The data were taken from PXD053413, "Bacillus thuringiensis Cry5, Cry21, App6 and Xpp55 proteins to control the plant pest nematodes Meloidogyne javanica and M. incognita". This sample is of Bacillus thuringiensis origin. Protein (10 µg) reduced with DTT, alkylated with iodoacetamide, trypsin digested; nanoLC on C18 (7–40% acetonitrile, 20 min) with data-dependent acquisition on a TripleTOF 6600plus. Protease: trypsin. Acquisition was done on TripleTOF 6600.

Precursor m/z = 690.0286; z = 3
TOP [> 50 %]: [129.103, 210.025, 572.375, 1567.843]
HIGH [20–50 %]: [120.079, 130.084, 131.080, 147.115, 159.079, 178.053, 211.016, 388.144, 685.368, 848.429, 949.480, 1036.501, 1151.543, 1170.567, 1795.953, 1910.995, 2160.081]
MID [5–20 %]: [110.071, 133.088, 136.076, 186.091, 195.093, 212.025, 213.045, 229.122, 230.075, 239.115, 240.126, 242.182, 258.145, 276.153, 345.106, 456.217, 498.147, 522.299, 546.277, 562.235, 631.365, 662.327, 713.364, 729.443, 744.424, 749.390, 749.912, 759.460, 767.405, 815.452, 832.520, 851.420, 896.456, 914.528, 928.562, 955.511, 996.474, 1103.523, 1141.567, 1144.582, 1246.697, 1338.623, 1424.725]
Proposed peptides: {"SANDIASYGFKVAGDPSIKK": "confident, 99%"}
Mods: none
Elemental formula: C92H146N24O30
Calculated monoisotopic mass: 2067.0637 Da
Precursor mass error: +0.1 ppm
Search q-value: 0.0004
Precursor neutral mass: 2067.064 Da
Assignments:
ion	m/z
y1-H2O	129.103
y15	1567.843
y5	572.375
b2	159.079
b4	388.144
y17	1795.953
a2	131.080
y1	147.115
y1-NH3	130.084
F immonium	120.079
y18²⁺	955.511
Y immonium	136.076
y8	815.452
y9	914.528
y7	744.424
y12	1246.697